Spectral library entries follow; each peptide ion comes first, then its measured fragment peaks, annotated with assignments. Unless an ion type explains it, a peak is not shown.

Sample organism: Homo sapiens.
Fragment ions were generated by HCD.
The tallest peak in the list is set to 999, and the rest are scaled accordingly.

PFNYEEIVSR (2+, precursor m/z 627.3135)
120.081, 215 (immonium F);
136.076, 85 (immonium Y);
175.119, 118 (y1);
217.134, 921 (a2);
245.129, 536 (b2);
262.120, 55 (int FN);
262.152, 172 (y2);
359.172, 383 (b3);
361.220, 186 (y3);
474.305, 185 (y4);
494.242, 85 (a4);
522.235, 69 (b4);
585.334, 24 (y5-H2O);
603.346, 358 (y5);
618.803, 88 (precursor-NH3^2);
634.251, 54 (b5-NH3);
651.282, 52 (b5);
714.372, 25 (y6-H2O);
732.388, 433 (y6);
780.324, 52 (b6);
893.408, 29 (b7);
895.452, 417 (y7);
992.469, 125 (b8);
1009.496, 999 (y8);
1139.547, 65 (y9-NH3);
1156.562, 329 (y9)
Posterior probability: 99%

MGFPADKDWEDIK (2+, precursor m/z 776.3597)
120.081, 999 (immonium F);
129.103, 484 (y1-H2O);
130.086, 171 (y1-NH3);
141.103, 40 (int PA-CO);
147.113, 323 (y1);
169.098, 95 (int PA);
189.070, 97 (b2);
260.197, 711 (y2);
284.125, 117 (int PAD);
336.139, 114 (b3);
412.220, 129 (int PADK);
527.246, 83 (int PADKD);
608.796, 790 (y10^2);
682.335, 104 (y11^2);
690.345, 249 (y5);
710.843, 220 (y12^2);
805.378, 143 (y6);
862.384, 37 (b8);
933.475, 199 (y7);
1048.494, 115 (y8);
1119.537, 114 (y9);
1216.587, 734 (y10);
1292.532, 113 (b11);
1420.667, 177 (y12);
1551.714, 77 (precursor);
1552.709, 94 (precursor+i)
Posterior probability: 99%

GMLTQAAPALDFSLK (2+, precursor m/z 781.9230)
101.072, 258 (immonium Q);
104.054, 184 (immonium M);
120.082, 609 (immonium F);
129.103, 352 (y1-H2O);
130.087, 249 (y1-NH3);
147.113, 478 (y1);
161.075, 179 (a2);
169.099, 80 (int AP);
173.129, 199 (int SL-CO);
187.145, 84 (int LT-CO);
189.070, 307 (b2);
197.130, 197 (int LT-H2O);
201.124, 276 (int SL);
212.104, 100 (int TQ-H2O);
215.140, 186 (int LT);
229.119, 189 (int LD);
230.115, 167 (int TQ);
301.152, 150 (int TQA);
385.191, 91 (b4-H2O);
397.210, 89 (int PALD);
403.203, 67 (b4);
494.301, 75 (y4);
513.254, 70 (b5-H2O);
602.298, 151 (b6);
631.315, 64 (int PALDFS);
673.331, 87 (b7);
722.409, 69 (y6);
890.505, 999 (y8);
961.538, 401 (y9);
1032.581, 570 (y10);
1160.619, 204 (y11);
1261.667, 89 (y12)
Posterior probability: 99%

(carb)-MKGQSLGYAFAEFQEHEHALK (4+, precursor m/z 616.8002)
191.118, 439 (int AF-CO);
193.097, 418 (int GY-CO);
201.124, 538 (int SL);
219.112, 348 (int AF);
221.092, 268 (int GY);
235.107, 99 (int YA);
260.196, 360 (y2);
279.127, 119 (b5-H2O^2);
292.129, 232 (int GYA);
303.149, 222 (b2);
331.233, 243 (y3);
348.156, 137 (int FAE);
373.186, 106 (b7^2);
468.292, 263 (y4);
488.229, 104 (b4);
557.245, 404 (b5-H2O);
569.787, 290 (y9^2);
575.259, 459 (b5);
625.800, 130 (y10-NH3^2);
634.307, 136 (y10^2);
634.807, 208 (y10^2+i);
669.823, 789 (y11^2);
670.326, 999 (b6-H2O);
671.315, 106 (b6-NH3);
728.343, 299 (b7-NH3);
734.383, 356 (y6);
743.354, 929 (y12^2);
745.366, 541 (b7);
778.878, 751 (y13^2);
863.432, 222 (y7);
888.913, 360 (y15^2);
1138.573, 268 (y9);
1338.638, 121 (y11);
1339.640, 131 (y11+i)
Posterior probability: 99%

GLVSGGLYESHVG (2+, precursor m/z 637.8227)
110.071, 220 (immonium H);
136.075, 285 (immonium Y);
143.118, 945 (a2);
145.060, 122 (int SG);
159.112, 145 (int VS-CO);
171.112, 999 (b2);
185.164, 142 (int LV-CO);
187.107, 402 (int VS);
213.160, 58 (int LV);
225.098, 184 (int SH);
237.133, 139 (int HV);
270.180, 417 (b3);
312.165, 242 (y3);
315.165, 153 (int SGGL);
357.210, 151 (b4);
399.197, 389 (y4);
528.240, 213 (y5);
691.304, 367 (y6);
786.364, 71 (y7-H2O);
804.376, 149 (y7);
843.389, 233 (y8-H2O);
861.400, 205 (y8);
918.428, 482 (y9);
1005.463, 983 (y10);
1104.516, 166 (y11)
Posterior probability: 99%